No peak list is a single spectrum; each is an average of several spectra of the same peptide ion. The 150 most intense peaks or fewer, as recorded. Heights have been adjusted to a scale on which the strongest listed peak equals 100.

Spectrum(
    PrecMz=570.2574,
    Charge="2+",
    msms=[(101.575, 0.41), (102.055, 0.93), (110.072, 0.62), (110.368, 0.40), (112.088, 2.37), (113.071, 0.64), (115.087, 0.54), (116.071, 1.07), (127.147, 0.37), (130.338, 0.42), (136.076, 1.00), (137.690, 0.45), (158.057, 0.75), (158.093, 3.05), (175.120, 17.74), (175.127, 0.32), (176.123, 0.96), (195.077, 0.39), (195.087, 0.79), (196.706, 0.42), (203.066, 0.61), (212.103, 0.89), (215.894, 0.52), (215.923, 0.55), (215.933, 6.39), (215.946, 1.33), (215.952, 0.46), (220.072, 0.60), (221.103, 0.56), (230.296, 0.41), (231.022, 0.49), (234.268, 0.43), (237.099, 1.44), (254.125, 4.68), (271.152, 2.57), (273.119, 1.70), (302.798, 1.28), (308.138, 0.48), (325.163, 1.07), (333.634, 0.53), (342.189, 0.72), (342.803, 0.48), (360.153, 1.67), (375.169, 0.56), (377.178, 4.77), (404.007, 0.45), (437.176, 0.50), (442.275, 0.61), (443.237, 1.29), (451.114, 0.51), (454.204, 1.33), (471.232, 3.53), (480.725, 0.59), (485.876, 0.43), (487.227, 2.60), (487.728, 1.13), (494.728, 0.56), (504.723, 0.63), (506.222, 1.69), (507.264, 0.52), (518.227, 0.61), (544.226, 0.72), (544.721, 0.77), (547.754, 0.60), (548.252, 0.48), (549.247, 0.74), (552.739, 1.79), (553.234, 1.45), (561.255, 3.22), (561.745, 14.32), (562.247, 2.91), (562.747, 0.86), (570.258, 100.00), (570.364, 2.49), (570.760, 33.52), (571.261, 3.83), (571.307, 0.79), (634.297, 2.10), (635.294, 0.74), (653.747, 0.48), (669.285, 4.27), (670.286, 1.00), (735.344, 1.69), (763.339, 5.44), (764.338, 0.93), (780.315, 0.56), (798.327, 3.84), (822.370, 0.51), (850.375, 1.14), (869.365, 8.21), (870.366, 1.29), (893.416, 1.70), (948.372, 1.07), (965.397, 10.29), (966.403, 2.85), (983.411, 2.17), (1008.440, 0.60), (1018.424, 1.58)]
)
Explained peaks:
y1+ +R	175.12
y3+ +SD	377.18
y4+ +E	506.22
y5+ +Y	669.29
y6+ +E	798.33
y7+ +A	869.37
b2+ +NR	271.15
b3+ +A	342.19
b4+ +E	471.23
b5+ +Y	634.30
b6+ +E	763.34
b7+ +S	850.38
b8+ +D	965.40
y1-NH3+	158.09
y2-NH3+	273.12
y3-NH3+	360.15
y6-H2O+	780.32
y8-NH3+	1008.44
y8-NH3++	504.72
b2-NH3+	254.13
b3-NH3+	325.16
b4-NH3+	454.20
b8-NH3+	948.37
a4+	443.24
a6+	735.34
a7+	822.37
prec-H2O++	561.26
prec-NH3++	561.75
prec++	570.26
internal SD	203.07
immonium E	102.06
immonium R-NH3	112.09
immonium Y	136.08
y1+ isotope	176.12
prec-NH3++ isotope	562.25
prec-NH3++ 2nd isotope	562.75
prec++ isotope	570.76
prec++ 2nd isotope	571.26
b5+ isotope	635.29
y5+ isotope	670.29
b6+ isotope	764.34
y7+ isotope	870.37
b8+ isotope	966.40
Suggested sequence: NRAEYESDR
Match confidence: confident, 99%
PTMs: none
Elemental formula: C45H70N16O19
Share of listed intensity explained: 84%
Taxon: Escherichia coli

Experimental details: The biological source of the sample is Escherichia coli. Fragmented using HCD.